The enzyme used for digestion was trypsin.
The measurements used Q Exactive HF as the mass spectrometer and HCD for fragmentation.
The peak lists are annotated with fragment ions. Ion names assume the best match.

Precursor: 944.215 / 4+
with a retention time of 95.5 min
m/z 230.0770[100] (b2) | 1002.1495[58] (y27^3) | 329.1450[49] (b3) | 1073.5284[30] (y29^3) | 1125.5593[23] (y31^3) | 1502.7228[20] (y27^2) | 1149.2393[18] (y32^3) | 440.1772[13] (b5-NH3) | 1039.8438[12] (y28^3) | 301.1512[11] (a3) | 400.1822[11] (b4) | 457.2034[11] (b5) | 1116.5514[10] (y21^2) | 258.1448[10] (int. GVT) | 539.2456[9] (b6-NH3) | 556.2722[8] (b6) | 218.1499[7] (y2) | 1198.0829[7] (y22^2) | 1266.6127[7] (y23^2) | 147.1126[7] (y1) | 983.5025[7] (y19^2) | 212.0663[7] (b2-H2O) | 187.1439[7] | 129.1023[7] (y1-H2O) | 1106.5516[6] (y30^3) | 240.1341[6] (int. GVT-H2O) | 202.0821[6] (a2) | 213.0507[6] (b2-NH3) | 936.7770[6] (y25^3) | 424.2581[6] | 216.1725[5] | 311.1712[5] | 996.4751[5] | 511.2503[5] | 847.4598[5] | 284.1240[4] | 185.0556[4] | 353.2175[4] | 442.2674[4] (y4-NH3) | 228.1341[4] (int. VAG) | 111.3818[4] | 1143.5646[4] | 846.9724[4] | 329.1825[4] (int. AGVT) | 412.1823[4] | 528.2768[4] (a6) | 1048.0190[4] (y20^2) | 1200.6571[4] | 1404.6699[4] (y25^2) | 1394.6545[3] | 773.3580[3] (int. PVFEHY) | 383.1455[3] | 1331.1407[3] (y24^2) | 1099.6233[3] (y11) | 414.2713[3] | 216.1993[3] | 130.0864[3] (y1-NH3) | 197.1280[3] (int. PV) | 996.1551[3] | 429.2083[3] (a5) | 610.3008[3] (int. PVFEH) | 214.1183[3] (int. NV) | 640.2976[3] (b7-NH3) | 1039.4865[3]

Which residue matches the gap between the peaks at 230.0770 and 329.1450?
The observed gap, 99.0680, agrees with the residue mass of valine (V), 99.0684.

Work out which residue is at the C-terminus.
Lysine, symbol K.

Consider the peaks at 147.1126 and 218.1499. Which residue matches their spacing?
The interval measures 71.0373 and matches alanine (A), residue mass 71.0371.

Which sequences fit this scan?
1. DNVAGVTLPVFEHYHEGTDSYELTGLARGGEQLAK (prob. 0.99)